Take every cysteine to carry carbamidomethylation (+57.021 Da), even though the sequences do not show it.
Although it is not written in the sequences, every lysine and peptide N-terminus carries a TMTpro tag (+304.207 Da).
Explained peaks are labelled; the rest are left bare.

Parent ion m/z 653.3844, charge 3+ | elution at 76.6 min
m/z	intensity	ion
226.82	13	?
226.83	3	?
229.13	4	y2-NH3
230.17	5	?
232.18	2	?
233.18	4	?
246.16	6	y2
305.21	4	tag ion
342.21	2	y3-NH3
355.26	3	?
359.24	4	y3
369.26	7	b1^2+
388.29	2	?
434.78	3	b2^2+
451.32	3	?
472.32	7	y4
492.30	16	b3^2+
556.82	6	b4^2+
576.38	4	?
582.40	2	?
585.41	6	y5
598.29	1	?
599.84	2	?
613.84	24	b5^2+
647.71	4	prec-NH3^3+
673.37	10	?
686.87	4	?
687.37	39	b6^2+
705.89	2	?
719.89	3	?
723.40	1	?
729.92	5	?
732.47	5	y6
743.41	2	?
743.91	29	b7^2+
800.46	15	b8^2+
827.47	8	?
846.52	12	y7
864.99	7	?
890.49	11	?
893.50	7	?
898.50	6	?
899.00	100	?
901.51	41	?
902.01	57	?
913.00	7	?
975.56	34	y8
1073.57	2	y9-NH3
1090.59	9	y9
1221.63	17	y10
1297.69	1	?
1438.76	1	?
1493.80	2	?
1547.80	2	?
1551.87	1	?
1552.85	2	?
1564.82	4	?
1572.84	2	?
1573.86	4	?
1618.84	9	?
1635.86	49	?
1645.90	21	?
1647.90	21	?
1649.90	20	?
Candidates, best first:
1. KMDENFLLIAR (very strong)
Modifications: only the fixed ones; Monoisotopic mass: 1957.1316 Da; Precursor mass error: -0.1 ppm; Share of listed intensity explained: 36%

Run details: Derived from Bdellovibrio bacteriovorus HD100. Experimental condition: strain: HD100 and K-12 MG1655; material: cell pellet; genotype: wild type; medium: Ca/HEPES buffer. The peptides result from digestion with trypsin. Instrument of acquisition: Orbitrap Fusion Lumos.